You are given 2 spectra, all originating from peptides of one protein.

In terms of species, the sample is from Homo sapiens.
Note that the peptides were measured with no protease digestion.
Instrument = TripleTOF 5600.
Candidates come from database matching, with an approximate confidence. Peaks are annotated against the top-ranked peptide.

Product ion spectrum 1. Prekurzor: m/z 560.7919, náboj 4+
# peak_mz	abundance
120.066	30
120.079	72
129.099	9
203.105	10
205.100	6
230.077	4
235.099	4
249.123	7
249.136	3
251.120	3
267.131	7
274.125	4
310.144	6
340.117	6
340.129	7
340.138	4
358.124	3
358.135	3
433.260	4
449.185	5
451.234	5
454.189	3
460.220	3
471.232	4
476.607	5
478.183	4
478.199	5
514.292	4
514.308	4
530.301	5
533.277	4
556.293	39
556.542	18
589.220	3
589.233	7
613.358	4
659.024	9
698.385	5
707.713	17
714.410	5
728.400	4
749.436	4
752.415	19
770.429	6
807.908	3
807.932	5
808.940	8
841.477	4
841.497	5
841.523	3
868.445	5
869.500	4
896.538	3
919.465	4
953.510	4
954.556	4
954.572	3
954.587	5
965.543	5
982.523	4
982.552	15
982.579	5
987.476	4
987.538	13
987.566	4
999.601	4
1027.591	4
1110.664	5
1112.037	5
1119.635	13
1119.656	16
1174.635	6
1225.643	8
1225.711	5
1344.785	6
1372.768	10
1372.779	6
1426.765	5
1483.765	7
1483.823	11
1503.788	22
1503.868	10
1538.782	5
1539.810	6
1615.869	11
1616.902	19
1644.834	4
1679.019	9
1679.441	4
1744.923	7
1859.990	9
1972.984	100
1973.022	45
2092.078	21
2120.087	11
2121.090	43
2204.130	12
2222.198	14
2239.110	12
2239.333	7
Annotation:
120.066  y1 +T
267.131  y2 +F
770.429  b6
869.500  b7 +V
982.552  b8 +I
1110.664  b9 +K
1225.711  b10 +D
613.358  b10^2
1372.768  b11 +F
1503.788  b12 +M
752.415  b12^2
1616.902  b13 +I
808.940  b13^2
1744.923  b14 +Q
987.476  b17^2 +GGD
2121.090  b18 +F
707.713  b18^3
249.123  y2-H2O
478.199  y5-H2O
460.220  b4-NH3
965.543  b8-NH3
841.497  a7
954.572  a8
556.293  parent-H2O^4
556.542  parent-NH3^4
230.077  internal GGD
358.135  internal QGGD
120.079  immonium F
Proposed peptide: NSKFHRVIKDFMIQGGDFT
Confidence: almost certain, 99%

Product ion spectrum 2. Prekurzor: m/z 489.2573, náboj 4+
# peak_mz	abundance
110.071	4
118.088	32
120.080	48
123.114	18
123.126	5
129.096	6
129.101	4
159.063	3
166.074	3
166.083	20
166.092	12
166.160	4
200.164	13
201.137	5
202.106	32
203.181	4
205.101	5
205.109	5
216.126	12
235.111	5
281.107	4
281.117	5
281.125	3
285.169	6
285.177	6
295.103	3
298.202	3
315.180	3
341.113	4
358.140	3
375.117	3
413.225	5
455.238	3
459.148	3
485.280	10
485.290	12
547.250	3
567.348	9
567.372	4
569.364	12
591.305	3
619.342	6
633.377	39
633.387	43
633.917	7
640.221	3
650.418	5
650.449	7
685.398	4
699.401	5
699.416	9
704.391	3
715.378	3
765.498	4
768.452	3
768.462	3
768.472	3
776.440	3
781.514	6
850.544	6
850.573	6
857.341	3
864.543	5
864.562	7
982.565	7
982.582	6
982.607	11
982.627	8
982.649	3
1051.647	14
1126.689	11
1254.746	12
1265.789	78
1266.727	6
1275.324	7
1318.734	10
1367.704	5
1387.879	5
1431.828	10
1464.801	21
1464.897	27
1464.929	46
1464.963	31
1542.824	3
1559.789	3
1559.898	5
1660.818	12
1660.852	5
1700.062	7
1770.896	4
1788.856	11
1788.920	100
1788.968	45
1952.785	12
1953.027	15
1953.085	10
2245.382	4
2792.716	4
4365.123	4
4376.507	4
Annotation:
166.083  y1 +F
281.117  y2 +D
413.225  b3 +KFH
285.169  b4^2 +R
781.514  b6 +VI
1318.734  b10
1431.828  b11 +I
1559.898  b12 +Q
1788.920  b15 +GGD
1367.704  y12-H2O
1660.818  y14-H2O
650.418  b5-H2O
1542.824  b12-NH3
1770.896  b15-H2O
358.140  internal QGGD
110.071  immonium H
120.080  immonium F
Proposed peptide: KFHRVIKDFM[Oxidation]IQGGDF
Confidence: almost certain, 99%

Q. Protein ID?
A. Peptidyl-prolyl cis-trans isomerase B (PPIB, P23284).

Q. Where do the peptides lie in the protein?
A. NSKFHRVIKDFMIQGGDFT (90-108), KFHRVIKDFMIQGGDF (92-107).

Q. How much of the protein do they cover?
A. That is 19 of 216 residues, so 9%.